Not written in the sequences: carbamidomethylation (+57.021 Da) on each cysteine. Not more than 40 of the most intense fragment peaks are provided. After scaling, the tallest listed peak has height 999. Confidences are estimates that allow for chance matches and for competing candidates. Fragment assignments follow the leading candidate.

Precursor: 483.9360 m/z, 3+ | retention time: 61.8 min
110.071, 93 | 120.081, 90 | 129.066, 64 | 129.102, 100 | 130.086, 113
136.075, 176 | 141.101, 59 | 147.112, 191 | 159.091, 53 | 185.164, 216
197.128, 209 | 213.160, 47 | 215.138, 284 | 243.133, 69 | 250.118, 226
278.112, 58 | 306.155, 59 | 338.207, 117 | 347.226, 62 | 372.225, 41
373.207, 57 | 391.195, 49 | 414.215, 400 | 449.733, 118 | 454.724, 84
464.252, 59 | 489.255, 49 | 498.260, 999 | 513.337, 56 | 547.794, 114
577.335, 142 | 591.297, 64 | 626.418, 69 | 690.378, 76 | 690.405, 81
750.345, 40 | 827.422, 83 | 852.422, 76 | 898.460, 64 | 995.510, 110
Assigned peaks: 147.11 (y1) | 347.23 (y3) | 591.30 (y5) | 827.42 (y7) | 414.22 (y7^2) | 898.46 (y8) | 449.73 (y8^2) | 995.51 (y9) | 498.26 (y9^2) | 547.79 (y10^2) | 243.13 (b2) | 129.10 (y1-18) | 130.09 (y1-17) | 489.26 (y9-18^2) | 338.21 (b3-18) | 215.14 (a2) | 185.16 (internal LV-28) | 197.13 (internal VP) | 213.16 (internal LV) | 306.16 (internal PAH) | 110.07 (imm. H)
Matches:
#1 EILVPAHVEDTVK (very high, 99%)
Chemical formula: C65H108N16O21
Monoisotopic mass: 1448.7875 Da
Matched intensity: 70%
Backbone bonds with an ion: 8 of 12
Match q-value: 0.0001
Protein match: Uncharacterized protein (AXG93_2381s1380, A0A176VQ56)
Location: 3555-3567
Order not shown by the fragments: E1-I2, H7-V8, E9-D10, T11-V12

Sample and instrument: Species: Marchantia polymorpha. Experimental condition: run type: fraction series; material: thallus with rhizoids; pooled conditions: Tak-1, Tak-2, Mpfer-1, Mpmri-1; extract: strong cation exchange fractionation; fraction: SCX fraction 7. Protease: trypsin. Spectra from Q Exactive Plus, fragmentation method HCD.